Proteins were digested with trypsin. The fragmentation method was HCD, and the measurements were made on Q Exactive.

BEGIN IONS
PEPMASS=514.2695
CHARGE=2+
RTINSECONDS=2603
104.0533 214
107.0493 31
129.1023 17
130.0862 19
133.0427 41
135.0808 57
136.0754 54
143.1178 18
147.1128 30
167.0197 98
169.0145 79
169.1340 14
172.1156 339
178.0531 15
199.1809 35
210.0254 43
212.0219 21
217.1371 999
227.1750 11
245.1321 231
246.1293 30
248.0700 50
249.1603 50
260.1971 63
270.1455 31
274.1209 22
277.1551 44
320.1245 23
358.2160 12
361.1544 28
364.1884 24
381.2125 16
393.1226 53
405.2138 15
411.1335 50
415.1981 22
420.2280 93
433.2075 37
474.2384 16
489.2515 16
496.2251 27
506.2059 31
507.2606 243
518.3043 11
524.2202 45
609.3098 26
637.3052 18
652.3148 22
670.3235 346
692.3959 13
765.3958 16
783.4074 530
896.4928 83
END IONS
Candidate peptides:
  MIIYSC(+57.02)LK (high)
Modifications: carbamidomethylation on C6
Theoretical neutral mass: 1026.5242 Da
Precursor error: +0.2 ppm
Backbone bonds with an ion: 7 of 7
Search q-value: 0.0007
Protein: Signal transducer and activator of transcription 1-alpha/beta (STAT1, P42224)
Taxon: Homo sapiens
Observed mass: 1026.524 Da
Residues the ladder does not order: none
Annotated peaks:
217.1371 → a2
783.4074 → y6
670.3235 → y5
507.2606 → y4
245.1321 → b2
104.0533 → immonium M
420.2280 → y3
896.4928 → y7
260.1971 → y2
136.0754 → immonium Y
393.1226 → internal-YSC(+57.02)-H2O
411.1335 → internal-YSC(+57.02)
249.1603 → internal-IY-CO
248.0700 → internal-SC(+57.02)
524.2202 → internal-IYSC(+57.02)
277.1551 → internal-IY
133.0427 → immonium C(cam)
199.1809 → internal-II-CO
246.1293 → internal-C(+57.02)L-CO
147.1128 → y1
361.1544 → internal-SC(+57.02)L
364.1884 → internal-IYS
652.3148 → y5-H2O
274.1209 → internal-C(+57.02)L
130.0862 → y1-NH3
129.1023 → y1-H2O
765.3958 → y6-H2O
489.2515 → y4-H2O
358.2160 → b3
227.1750 → internal-II